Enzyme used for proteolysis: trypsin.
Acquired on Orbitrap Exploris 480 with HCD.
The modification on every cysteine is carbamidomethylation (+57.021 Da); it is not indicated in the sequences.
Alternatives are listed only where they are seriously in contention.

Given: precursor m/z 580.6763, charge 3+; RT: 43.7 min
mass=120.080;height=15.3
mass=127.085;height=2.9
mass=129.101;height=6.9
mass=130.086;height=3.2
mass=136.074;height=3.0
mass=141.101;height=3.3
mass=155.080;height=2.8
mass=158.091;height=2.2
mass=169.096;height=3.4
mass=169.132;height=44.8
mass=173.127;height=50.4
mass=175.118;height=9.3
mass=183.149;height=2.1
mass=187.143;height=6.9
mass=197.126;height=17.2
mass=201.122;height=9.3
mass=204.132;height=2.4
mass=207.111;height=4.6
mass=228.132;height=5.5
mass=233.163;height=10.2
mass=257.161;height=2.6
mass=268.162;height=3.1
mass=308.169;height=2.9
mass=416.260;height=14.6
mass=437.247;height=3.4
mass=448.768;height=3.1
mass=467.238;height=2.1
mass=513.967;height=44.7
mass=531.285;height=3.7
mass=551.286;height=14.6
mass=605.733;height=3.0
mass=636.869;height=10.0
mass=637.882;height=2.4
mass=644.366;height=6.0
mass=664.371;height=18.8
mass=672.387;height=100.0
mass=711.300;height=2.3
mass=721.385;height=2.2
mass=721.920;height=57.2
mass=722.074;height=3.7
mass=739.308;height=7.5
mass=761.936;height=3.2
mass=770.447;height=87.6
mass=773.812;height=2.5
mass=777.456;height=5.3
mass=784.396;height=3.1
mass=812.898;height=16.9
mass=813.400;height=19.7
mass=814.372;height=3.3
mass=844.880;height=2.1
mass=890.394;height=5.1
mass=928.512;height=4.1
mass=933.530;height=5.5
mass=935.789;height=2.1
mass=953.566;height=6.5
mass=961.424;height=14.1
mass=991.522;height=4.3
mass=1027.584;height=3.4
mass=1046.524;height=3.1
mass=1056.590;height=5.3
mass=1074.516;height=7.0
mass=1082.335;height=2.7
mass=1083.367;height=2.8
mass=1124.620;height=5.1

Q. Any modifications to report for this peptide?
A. None.

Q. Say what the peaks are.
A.
y1 175.118
y3 416.260
y4 531.285
y5 644.366
y8 953.566
y10(2+) 636.869
y11(2+) 672.387
y12(2+) 721.920
y13(2+) 770.447
y13(3+) 513.967
b2 201.122
y1-NH3 158.091
y13-NH3(2+) 761.936
a2 173.127
internal-PV-CO 169.132
internal-PV 197.126
internal-PVA 268.162
Imm-Y 136.074

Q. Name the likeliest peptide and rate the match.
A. SLPVAYRPLVLDQLR
Confidence: 0.99